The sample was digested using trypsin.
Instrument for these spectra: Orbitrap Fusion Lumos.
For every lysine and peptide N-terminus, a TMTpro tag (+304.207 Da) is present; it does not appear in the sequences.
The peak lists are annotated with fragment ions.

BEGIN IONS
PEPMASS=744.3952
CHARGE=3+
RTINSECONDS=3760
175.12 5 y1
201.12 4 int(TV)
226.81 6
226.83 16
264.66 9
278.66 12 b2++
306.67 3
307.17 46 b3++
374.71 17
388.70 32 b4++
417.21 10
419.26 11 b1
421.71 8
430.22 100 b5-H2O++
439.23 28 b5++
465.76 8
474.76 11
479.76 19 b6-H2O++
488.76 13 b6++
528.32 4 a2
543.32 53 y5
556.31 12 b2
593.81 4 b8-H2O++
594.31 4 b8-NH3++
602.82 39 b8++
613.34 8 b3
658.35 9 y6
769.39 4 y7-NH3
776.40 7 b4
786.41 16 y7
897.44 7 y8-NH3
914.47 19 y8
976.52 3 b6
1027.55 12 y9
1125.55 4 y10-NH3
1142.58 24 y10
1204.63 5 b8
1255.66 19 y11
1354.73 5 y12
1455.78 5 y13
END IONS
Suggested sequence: NHGYTVLDIQQDGPTIR
Estimated probability: 0.99
Alternative assignments: nothing close
Modifications: only the fixed ones | Formula: C91[13C]7H156N26[15N]2O31 | Theoretical neutral mass: 2230.1667 Da | Error: -1.3 ppm | Share of listed intensity explained: 86% | Bond coverage: 13 of 16 | Residues the ladder does not order: G13-I16